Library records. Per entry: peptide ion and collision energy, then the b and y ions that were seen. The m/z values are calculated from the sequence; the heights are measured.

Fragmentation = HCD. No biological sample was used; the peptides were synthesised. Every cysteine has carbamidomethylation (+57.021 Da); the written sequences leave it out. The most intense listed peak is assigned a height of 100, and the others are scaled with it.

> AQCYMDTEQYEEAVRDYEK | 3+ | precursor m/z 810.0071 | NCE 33
147.113: 14.8 <y1>; 200.103: 43.8 <b2>
276.155: 5.7 <y2>; 360.134: 20.1 <b3>
439.219: 9.1 <y3>; 505.251: 1.4 <y8(2+)>
554.246: 3.1 <y4>; 569.772: 1.6 <y9(2+)>
710.347: 14.1 <y5>; 715.333: 5.0 <y11(2+)>
779.855: 5.5 <y12(2+)>; 809.415: 100.0 <y6>
830.378: 19.0 <y13(2+)>; 880.452: 13.6 <y7>
887.892: 24.9 <y14(2+)>; 953.412: 31.8 <y15(2+)>
1009.495: 17.9 <y8>; 1034.944: 17.8 <y16(2+)>
1114.959: 20.6 <y17(2+)>; 1138.537: 25.0 <y9>
1301.601: 32.6 <y10>; 1429.659: 16.1 <y11>
1558.702: 11.0 <y12>; 1659.750: 6.6 <y13>
1774.777: 7.6 <y14>; 1905.817: 2.5 <y15>

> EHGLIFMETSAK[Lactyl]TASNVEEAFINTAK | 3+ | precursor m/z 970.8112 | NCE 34
147.113: 21.4 <y1>; 218.150: 15.5 <y2>
267.109: 27.1 <b2>; 319.198: 21.6 <y3>
324.130: 36.5 <b3>; 433.241: 81.3 <y4>
437.214: 36.4 <b4>; 479.229: 6.3 <b8(2+)>
546.325: 41.1 <y5>; 550.298: 53.1 <b5>
693.393: 36.4 <y6>; 697.367: 37.6 <b6>
764.430: 34.9 <y7>; 828.407: 35.4 <b7>
893.473: 44.8 <y8>; 957.450: 35.4 <b8>
1022.515: 100.0 <y9>; 1058.498: 19.4 <b9>
1109.520: 14.2 <b20(2+)>; 1121.584: 60.6 <y10>
1145.530: 8.1 <b10>; 1216.567: 31.1 <b11>
1235.627: 24.4 <y11>; 1237.610: 9.2 <y22(2+)>
1322.659: 45.8 <y12>; 1322.662: 45.8 <y24(2+)>
1393.696: 30.4 <y13>; 1416.683: 21.1 <b12>
1494.743: 26.2 <y14>

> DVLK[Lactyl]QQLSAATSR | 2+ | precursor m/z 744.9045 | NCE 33
175.119: 100.0 <y1>; 215.103: 33.7 <b2>
262.151: 40.7 <y2>; 328.187: 32.6 <b3>
363.199: 20.5 <y3>; 434.236: 12.6 <y4>
505.273: 14.8 <y5>; 528.303: 13.8 <b4>
592.305: 43.3 <y6>; 705.389: 31.2 <y7>
833.448: 23.2 <y8>; 961.506: 54.0 <y9>
1161.622: 10.5 <y10>; 1274.706: 16.2 <y11>

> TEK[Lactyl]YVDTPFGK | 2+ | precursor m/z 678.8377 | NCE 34
147.113: 8.1 <y1>; 204.134: 28.5 <y2>
231.098: 23.2 <b2>; 351.203: 12.8 <y3>
431.214: 46.0 <b3>; 448.255: 100.0 <y4>
549.303: 40.6 <y5>; 563.793: 7.3 <y9(2+)>
577.274: 1.6 <b9(2+)>; 594.277: 5.2 <b4>
664.330: 32.6 <y6>; 763.398: 58.2 <y7>
926.462: 69.4 <y8>; 1126.578: 31.9 <y9>

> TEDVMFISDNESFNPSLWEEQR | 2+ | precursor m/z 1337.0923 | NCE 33
175.119: 16.5 <y1>; 231.098: 20.3 <b2>
303.178: 19.5 <y2>; 346.124: 62.1 <b3>
432.220: 14.1 <y3>; 445.193: 19.0 <b4>
561.263: 33.6 <y4>; 576.233: 9.4 <b5>
723.302: 13.2 <b6>; 747.342: 51.3 <y5>
860.426: 8.3 <y6>; 947.458: 13.6 <y7>
1044.511: 100.0 <y8>; 1158.554: 31.5 <y9>
1305.622: 12.5 <y10>; 1392.654: 28.1 <y11>
1521.697: 9.3 <y12>; 1635.740: 17.2 <y13>
1750.767: 9.2 <y14>; 1837.799: 46.9 <y15>
1950.883: 8.3 <y16>

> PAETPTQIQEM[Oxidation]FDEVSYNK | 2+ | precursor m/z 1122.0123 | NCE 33
147.113: 31.1 <y1>; 169.097: 65.1 <b2>
261.156: 69.9 <y2>; 298.140: 100.0 <b3>
399.187: 90.6 <b4>; 424.219: 24.5 <y3>
511.251: 75.6 <y4>; 610.320: 26.8 <y5>
725.346: 41.2 <b7>; 739.362: 24.7 <y6>
838.430: 23.0 <b8>; 966.489: 15.7 <b9>
973.446: 17.4 <y16(2+)>; 1001.457: 15.9 <y8>
1405.594: 18.9 <y11>; 1844.837: 15.0 <y15>